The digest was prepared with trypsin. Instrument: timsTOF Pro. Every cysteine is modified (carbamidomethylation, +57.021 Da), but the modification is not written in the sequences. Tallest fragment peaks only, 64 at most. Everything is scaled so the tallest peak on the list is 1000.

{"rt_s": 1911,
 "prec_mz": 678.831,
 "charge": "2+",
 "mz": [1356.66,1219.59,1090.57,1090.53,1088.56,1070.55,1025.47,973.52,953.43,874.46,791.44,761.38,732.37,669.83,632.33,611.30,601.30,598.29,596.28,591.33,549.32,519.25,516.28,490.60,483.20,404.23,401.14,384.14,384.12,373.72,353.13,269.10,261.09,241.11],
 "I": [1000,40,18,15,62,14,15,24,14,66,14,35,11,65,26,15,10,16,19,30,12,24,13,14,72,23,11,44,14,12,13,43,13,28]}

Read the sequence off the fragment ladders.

The neutral mass calculated from the precursor m/z 678.831 and charge 2+ is 1355.647 Da.

We read the y series from the C-terminus, starting from water plus a proton (19.018):
y? 404.23: +385.21 = residues left unassigned
y? 519.25: +115.02 = D
y? 632.33: +113.08 = L/I
y? 761.38: +129.05 = E
y? 874.46: +113.08 = L/I
y? 973.52: +99.06 = V
y? 1088.56: +115.04 = D
y? 1219.59: +131.03 = M
Step from the last y ion to MH+: 137.06 = H

b ions: N-terminus first, starting mass one proton (1.007):
b2 269.10: +268.09 = maybe H + M; order not shown
b3 384.14: +115.04 = D
b4 483.20: +99.06 = V
b5 596.28: +113.08 = L/I
b? 953.43: +357.15 = residues left unassigned
Whole peptide (MH+, less water) minus the last b ion: 385.21 = residues left unassigned

These singly charged ions give only part of the sequence: HMDVLELD<gap 385.21>. L is written for L/I.

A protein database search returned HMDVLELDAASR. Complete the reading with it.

385.21: AASR, 385.207 by calculation
The peptide's calculated mass is 1355.650 Da.

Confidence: almost certain
What each peak is:
m/z 241.11: a_2
m/z 269.10: b_2
m/z 384.14: b_3
m/z 404.23: y_4
m/z 483.20: b_4
m/z 519.25: y_5
m/z 596.28: b_5
m/z 601.30: y_11-H2O++
m/z 632.33: y_6
m/z 669.83: precursor-H2O++
m/z 761.38: y_7
m/z 874.46: y_8
m/z 953.43: b_8
m/z 973.52: y_9
m/z 1070.55: y_10-H2O
m/z 1088.56: y_10
m/z 1219.59: y_11
m/z 1356.66: precursor